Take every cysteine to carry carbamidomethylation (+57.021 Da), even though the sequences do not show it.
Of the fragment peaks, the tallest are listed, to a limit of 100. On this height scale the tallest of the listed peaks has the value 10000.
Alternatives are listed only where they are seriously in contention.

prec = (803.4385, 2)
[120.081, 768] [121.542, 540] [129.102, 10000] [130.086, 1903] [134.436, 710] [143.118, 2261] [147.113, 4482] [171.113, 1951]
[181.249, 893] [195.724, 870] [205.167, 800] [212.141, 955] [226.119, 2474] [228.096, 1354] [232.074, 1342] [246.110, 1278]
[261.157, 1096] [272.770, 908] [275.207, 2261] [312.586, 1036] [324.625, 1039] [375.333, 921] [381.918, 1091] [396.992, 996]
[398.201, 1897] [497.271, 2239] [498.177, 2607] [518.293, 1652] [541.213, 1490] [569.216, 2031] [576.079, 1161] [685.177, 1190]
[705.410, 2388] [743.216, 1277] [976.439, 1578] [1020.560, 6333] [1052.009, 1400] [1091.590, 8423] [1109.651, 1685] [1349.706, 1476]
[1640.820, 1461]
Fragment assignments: y1-H2O = 129.102; y10 = 1091.590; y9 = 1020.560; y1 = 147.113; y6 = 705.410; a2 = 143.118; y2 = 275.207; b6-H2O = 497.271; b2 = 171.113; y1-NH3 = 130.086; b5-H2O = 398.201; internal SGT-H2O = 228.096; internal SGT = 246.110
Interpretation: GLSGTVASLDSETLKK [fairly confident]
Modifications: none
Chemical formula: C68H120N18O26
Monoisotopic mass: 1604.8621 Da
Precursor mass error: +0.2 ppm
Precursor neutral mass: 1604.862 Da

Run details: Sample conditions: organism: Helicobacter pylori. Protease for the digest: trypsin.